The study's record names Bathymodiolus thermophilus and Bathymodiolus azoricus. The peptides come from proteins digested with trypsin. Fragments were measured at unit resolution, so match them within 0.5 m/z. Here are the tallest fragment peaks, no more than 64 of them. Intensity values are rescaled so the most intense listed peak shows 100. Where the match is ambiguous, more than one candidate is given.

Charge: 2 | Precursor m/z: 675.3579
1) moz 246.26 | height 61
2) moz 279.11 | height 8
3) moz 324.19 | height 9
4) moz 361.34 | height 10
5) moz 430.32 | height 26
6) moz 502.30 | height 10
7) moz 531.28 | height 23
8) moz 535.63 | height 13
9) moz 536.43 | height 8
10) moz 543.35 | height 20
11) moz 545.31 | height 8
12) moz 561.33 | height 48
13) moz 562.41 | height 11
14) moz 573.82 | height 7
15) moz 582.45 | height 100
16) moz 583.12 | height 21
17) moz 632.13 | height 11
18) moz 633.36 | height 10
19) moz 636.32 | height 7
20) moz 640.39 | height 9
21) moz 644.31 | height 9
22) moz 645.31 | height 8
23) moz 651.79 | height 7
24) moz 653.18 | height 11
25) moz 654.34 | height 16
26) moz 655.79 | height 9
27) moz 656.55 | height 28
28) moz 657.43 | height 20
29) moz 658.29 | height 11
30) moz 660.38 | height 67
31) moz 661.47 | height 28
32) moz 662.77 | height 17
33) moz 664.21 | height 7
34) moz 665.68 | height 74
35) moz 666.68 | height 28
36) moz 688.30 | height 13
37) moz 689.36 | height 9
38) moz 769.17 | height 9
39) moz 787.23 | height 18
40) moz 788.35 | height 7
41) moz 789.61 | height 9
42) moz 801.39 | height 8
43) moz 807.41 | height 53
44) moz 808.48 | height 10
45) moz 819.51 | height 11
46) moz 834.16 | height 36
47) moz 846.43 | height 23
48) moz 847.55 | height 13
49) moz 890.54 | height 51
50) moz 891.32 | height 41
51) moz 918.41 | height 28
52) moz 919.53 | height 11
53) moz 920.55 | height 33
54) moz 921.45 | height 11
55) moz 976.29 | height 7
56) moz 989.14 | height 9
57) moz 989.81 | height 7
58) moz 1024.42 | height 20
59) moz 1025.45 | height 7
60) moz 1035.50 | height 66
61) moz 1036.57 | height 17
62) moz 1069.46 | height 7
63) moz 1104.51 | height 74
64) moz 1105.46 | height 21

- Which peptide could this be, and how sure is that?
  SVKDIEFGIDAR (near certain)

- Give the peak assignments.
  246.26  y2
361.34  y3
531.28  y5
807.41  y7
920.55  y8
1035.50  y9
582.45  y10++
632.13  y11++
430.32  b4
543.35  b5
819.51  b7
1104.51  b10
654.34  b6-H2O
801.39  b7-H2O
808.48  y7 isotope
921.45  y8 isotope
1036.57  y9 isotope
1105.46  b10 isotope

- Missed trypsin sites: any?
  1 found, after K3.